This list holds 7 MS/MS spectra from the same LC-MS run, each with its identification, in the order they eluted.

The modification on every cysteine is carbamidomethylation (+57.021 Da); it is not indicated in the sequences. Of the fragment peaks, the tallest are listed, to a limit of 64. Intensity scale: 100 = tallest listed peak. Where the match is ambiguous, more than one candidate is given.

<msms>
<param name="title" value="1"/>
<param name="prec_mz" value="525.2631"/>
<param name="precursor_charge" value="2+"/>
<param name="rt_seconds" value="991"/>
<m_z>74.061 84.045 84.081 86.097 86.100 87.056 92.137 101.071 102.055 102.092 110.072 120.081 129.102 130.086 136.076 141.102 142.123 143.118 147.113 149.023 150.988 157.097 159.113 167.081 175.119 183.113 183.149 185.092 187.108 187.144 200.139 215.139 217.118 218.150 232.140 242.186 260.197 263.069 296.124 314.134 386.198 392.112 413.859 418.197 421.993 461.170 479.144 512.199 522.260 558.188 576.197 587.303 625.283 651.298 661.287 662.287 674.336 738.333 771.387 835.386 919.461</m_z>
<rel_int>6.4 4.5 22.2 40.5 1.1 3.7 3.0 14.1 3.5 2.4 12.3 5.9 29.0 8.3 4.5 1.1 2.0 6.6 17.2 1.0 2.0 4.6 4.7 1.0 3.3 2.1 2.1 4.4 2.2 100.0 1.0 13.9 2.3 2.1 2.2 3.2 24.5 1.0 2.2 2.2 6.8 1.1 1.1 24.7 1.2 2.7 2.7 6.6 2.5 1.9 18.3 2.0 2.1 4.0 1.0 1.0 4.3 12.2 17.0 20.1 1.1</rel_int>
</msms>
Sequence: TLPSEM(+15.99)DIK
Match confidence: 99%
Modifications: oxidation on M6
Precursor mass error: +0.6 ppm
Bonds covered: 6 of 8
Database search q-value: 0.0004
Measured neutral mass: 1048.512 Da
Order not shown by the fragments: T1-L2, M6-D7
Assignments: y1 +K 147.11, y2 +I 260.20, y4 +M(+15.99)D 522.26, y5 +E 651.30, y6 +S 738.33, y7 +P 835.39, y7++ 418.20, b2 +TL 215.14, y1-H2O 129.10, y1-NH3 130.09, y2-H2O 242.19, y5-CH4SO 587.30, y6-CH4SO 674.34, y7-CH4SO 771.39, y7-CH4SO++ 386.20, a1 74.06, a2 187.14, PS-CO internal 157.10, PS-H2O internal 167.08, PS internal 185.09, M(+15.99)D internal 263.07, PSE-H2O internal 296.12, PSE internal 314.13, EM(+15.99)D internal 392.11, PSEM(+15.99) internal 461.17, SEM(+15.99)D internal 479.14, PSEM(+15.99)D internal 576.20, immonium E-H2O 84.05, immonium K-NH3 84.08, immonium L/I 86.10, immonium E 102.06

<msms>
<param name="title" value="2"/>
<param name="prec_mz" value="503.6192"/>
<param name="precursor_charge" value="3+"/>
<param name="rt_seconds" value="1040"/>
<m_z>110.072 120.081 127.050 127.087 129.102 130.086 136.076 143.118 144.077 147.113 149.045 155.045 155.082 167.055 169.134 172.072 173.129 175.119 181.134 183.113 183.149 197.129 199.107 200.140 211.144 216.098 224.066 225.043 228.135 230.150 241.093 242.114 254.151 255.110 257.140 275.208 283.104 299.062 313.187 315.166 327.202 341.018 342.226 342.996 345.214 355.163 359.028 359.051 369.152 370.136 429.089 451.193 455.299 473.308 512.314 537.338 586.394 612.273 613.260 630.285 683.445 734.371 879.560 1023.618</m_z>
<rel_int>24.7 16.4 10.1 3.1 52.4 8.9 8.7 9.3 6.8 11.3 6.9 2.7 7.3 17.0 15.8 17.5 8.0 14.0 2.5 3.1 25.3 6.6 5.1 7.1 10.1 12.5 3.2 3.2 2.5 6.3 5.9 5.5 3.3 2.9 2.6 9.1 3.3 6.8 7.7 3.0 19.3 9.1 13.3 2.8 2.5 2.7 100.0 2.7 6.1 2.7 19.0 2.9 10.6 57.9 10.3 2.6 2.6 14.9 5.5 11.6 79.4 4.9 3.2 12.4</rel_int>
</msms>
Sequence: NGSQVSGPVPLPTKK
Match confidence: 99%
Modifications: none
Precursor mass error: -0.0 ppm
Bonds covered: 8 of 14
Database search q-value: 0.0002
Measured neutral mass: 1507.836 Da
Order not shown by the fragments: N1-G2, S3-V5, S6-G7, P8-V9, P12-T13
Assignments: y1 +K 147.11, y2 +K 275.21, y4 +PT 473.31, y5 +L 586.39, y6 +P 683.45, y6++ 342.23, y8 +PV 879.56, y10 +SG 1023.62, y10++ 512.31, b2 +NG 172.07, b7 630.29, y1-H2O 129.10, y1-NH3 130.09, y4-H2O 455.30, b2-NH3 155.05, b3-H2O 241.09, b4-H2O 369.15, b4-NH3 370.14, b7-H2O 612.27, b7-NH3 613.26, a2 144.08, SGP internal 242.11, GPV internal 254.15, SQV internal 315.17, PTK internal 327.20, PLPTK internal 537.34

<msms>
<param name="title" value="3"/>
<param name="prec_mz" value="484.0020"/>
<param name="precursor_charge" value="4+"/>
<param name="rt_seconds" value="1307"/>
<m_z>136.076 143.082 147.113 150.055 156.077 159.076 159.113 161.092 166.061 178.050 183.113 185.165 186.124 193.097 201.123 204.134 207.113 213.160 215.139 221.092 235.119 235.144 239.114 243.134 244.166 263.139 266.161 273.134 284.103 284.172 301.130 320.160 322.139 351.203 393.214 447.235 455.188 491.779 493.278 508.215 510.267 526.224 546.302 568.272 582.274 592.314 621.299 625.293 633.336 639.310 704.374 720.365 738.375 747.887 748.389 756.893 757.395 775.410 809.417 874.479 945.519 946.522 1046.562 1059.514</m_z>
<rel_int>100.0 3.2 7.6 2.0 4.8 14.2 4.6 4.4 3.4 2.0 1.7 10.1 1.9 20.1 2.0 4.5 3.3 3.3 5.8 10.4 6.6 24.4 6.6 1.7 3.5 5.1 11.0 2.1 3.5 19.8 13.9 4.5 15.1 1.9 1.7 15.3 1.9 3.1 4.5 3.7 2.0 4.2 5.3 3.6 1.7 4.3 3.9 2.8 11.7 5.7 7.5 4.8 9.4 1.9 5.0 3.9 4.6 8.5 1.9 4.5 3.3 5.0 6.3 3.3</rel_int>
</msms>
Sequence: TGYVIDTHTAVAASVYHK
Match confidence: 99%
Modifications: none
Precursor mass error: +2.5 ppm
Bonds covered: 14 of 17
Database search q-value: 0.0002
Measured neutral mass: 1931.979 Da
Order not shown by the fragments: T1-G2, I5-T7
Assignments: y1 +K 147.11, y2 +H 284.17, y3 +Y 447.24, y4 +V 546.30, y5 +S 633.34, y6 +A 704.37, y7 +A 775.41, y8 +V 874.48, y9 +A 945.52, y10 +T 1046.56, y11++ +H 592.31, y14++ +IDT 756.89, b2 +TG 159.08, b3 +Y 322.14, b10 1059.51, y2-H2O 266.16, y7-H2O 757.40, y14-H2O++ 747.89, AA internal 143.08, VI-CO internal 185.17, GY-CO internal 193.10, VI internal 213.16, GY internal 221.09, YV-CO internal 235.14, TH internal 239.11, YV internal 263.14, YH-CO internal 273.13, YH internal 301.13, GYV internal 320.16, DTHT internal 455.19, immonium Y 136.08

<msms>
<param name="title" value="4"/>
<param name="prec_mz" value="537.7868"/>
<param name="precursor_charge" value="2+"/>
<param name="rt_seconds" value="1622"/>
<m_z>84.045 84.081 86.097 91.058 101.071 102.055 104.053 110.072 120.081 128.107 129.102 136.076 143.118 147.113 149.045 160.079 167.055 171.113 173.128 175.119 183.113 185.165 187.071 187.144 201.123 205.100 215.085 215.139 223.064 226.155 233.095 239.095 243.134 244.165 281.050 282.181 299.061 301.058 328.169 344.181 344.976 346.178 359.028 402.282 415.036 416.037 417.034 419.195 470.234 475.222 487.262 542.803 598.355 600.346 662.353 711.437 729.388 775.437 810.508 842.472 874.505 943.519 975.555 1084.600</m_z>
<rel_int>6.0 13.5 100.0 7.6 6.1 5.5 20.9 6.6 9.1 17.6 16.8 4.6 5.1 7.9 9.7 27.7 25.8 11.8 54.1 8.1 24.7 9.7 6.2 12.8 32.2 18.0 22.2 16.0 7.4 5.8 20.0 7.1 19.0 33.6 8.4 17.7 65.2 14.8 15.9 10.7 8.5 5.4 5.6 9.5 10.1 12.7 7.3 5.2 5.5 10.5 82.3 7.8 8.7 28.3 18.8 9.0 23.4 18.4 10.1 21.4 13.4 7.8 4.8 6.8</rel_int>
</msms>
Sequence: MTLEIPAGSR
Match confidence: 99%
Modifications: none
Precursor mass error: +4.8 ppm
Bonds covered: 6 of 9
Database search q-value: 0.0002
Measured neutral mass: 1073.559 Da
Order not shown by the fragments: P6-S9
Assignments: y1 +R 175.12, y5 487.26, y6 +I 600.35, y7 +E 729.39, y8 +L 842.47, y9 +T 943.52, b2 +MT 233.10, b3 +L 346.18, b4 +E 475.22, y5-NH3 470.23, b2-H2O 215.09, b3-H2O 328.17, a2 205.10, IPA internal 282.18, TLE internal 344.18, immonium E-H2O 84.05, immonium L/I 86.10, immonium E 102.06, immonium M 104.05
Probable second peptide in the scan: VTVLTM(+15.99)GLPK (2+), giving y1 147.11, b2 201.12, y2 244.17, y6 662.35, y7 775.44, y8 874.51, y9 975.56

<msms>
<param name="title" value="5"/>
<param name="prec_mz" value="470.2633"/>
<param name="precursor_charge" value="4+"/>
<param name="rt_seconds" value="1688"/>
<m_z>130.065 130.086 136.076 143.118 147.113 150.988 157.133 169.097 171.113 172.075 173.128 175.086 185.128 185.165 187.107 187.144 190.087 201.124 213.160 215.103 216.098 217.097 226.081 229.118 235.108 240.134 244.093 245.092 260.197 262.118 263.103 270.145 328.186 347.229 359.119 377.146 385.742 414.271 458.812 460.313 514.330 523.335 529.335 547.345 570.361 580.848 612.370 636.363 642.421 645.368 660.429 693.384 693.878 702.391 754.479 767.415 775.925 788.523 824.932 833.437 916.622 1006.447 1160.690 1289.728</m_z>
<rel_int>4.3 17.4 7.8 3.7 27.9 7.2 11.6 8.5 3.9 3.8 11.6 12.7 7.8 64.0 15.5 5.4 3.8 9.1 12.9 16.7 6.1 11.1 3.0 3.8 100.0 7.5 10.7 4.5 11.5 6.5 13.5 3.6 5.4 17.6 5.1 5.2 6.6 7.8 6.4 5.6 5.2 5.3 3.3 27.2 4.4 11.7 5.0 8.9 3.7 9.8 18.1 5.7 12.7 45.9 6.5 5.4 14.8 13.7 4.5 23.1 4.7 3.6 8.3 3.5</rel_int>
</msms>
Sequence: IVDFNEDEKKISLSIK
Match confidence: 99%
Modifications: none
Precursor mass error: +5.1 ppm
Bonds covered: 14 of 15
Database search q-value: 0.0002
Measured neutral mass: 1877.024 Da
Order not shown by the fragments: I1-V2
Assignments: y1 +K 147.11, y2 +I 260.20, y3 +S 347.23, y4 +L 460.31, y5 +S 547.35, y6 +I 660.43, y7 +K 788.52, y8 +K 916.62, y8++ 458.81, y9++ +E 523.34, y10 +D 1160.69, y10++ 580.85, y11 +E 1289.73, y11++ 645.37, y12++ +N 702.39, y13++ +F 775.93, y14++ +D 833.44, b2 +IV 213.16, b3 +D 328.19, y1-NH3 130.09, y5-H2O 529.34, y6-H2O 642.42, y9-H2O++ 514.33, y11-H2O++ 636.36, y12-H2O++ 693.38, y12-NH3++ 693.88, y13-NH3++ 767.42, y14-NH3++ 824.93, a2 185.17, IS-CO internal 173.13, VD-CO internal 187.11, IS internal 201.12, VD internal 215.10, NE-CO internal 216.10, NE-H2O internal 226.08, DF-CO internal 235.11, NE internal 244.09, FN internal 262.12, DF internal 263.10, NED internal 359.12, DFN internal 377.15

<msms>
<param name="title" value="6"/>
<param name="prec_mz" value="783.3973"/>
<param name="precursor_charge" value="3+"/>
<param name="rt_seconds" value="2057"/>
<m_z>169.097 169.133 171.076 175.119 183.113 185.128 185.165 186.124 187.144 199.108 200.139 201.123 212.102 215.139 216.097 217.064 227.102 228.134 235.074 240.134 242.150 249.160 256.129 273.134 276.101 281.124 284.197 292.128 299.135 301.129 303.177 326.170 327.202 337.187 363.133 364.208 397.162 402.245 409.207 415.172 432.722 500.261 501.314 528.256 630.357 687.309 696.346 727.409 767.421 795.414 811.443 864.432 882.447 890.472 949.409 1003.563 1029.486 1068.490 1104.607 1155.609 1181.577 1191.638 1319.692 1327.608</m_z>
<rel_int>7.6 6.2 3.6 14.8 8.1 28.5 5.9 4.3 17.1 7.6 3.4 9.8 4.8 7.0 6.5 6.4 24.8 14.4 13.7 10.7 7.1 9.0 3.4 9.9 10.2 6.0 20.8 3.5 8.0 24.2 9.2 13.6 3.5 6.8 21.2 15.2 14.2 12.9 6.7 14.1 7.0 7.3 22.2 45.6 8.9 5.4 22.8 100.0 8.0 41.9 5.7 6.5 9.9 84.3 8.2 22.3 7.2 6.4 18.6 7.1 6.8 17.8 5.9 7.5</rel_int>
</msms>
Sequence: HYNLPAVSM(+15.99)QSTIYPEVVAGR
Match confidence: 99%
Modifications: oxidation on M9
Precursor mass error: +3.0 ppm
Bonds covered: 17 of 20
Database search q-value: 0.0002
Measured neutral mass: 2347.170 Da
Order not shown by the fragments: H1-Y2, P5-A6, A19-G20
Assignments: y1 +R 175.12, y3 +AG 303.18, y4 +V 402.25, y5 +V 501.31, y6 +E 630.36, y7 +P 727.41, y7++ 364.21, y8 +Y 890.47, y9 +I 1003.56, y10 +T 1104.61, y11 +S 1191.64, y12 +Q 1319.69, b2 +HY 301.13, b3 +N 415.17, b4 +L 528.26, b6 +PA 696.35, b7 +V 795.41, b8 +S 882.45, b9 +M(+15.99) 1029.49, b3-H2O 397.16, b8-H2O 864.43, b8-H2O++ 432.72, b12-H2O 1327.61, a2 273.13, a4 500.26, a7 767.42, PA internal 169.10, TI-CO internal 187.14, PE-CO internal 199.11, NL-CO internal 200.14, TI internal 215.14, QS internal 216.10, SM(+15.99)-H2O internal 217.06, PE internal 227.10, NL internal 228.13, SM(+15.99) internal 235.07, M(+15.99)Q internal 276.10, PEV internal 326.17, VVAG internal 327.20, SM(+15.99)Q internal 363.13

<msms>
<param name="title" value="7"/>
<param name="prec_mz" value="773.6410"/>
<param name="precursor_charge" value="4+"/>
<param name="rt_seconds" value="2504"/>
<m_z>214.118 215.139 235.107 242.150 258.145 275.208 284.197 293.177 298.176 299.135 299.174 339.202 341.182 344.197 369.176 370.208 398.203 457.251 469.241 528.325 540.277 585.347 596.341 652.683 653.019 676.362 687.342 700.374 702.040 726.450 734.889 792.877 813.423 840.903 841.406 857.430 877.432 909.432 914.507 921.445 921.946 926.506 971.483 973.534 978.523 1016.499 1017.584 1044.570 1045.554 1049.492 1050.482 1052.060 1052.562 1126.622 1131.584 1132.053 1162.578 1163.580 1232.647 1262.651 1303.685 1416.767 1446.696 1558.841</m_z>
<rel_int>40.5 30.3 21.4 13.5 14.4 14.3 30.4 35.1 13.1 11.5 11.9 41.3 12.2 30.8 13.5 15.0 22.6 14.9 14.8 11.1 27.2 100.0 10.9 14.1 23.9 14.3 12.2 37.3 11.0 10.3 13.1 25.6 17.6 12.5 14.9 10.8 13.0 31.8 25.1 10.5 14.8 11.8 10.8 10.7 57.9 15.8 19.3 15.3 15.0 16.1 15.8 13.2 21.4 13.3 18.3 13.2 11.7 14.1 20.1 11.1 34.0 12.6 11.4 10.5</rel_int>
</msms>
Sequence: YAPIQSGIMVTIHAYTGDQMTLDGPQRK
Match confidence: 90%
Modifications: none
Precursor mass error: +2.7 ppm
Bonds covered: 10 of 27
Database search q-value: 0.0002
Measured neutral mass: 3090.535 Da
Order not shown by the fragments: Y1-A2, P3-V10, T11-I12, A14-Y15, T16-Q19, T21-L22, P25-K28
Assignments: y4 528.33, y5 +G 585.35, y5++ 293.18, y6 +D 700.37, y8 +TL 914.51, y9 +M 1045.55, y13 1446.70, y15++ +AY 840.90, y16++ +H 909.43, y18++ +TI 1016.50, b2 +YA 235.11, SGI internal 258.15, PIQ internal 339.20, PIQSGI internal 596.34, y15++ iso1 841.41
Probable second peptide in the scan: ALVVLNDMDTNVIK (2+), giving b3 284.20, b9 971.48, y9 1049.49, y10 1162.58

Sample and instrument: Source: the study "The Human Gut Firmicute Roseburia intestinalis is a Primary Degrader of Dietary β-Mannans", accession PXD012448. This sample is of Roseburia intestinalis L1-82 origin. Experimental condition: strain: L1-82; genome: PRJNA30005; medium: YCFA with 0.5% acetylated galactoglucomannan; time: mid-exponential phase. Proteins were digested with trypsin. Peptides were fragmented with HCD and the spectra were recorded on Q Exactive.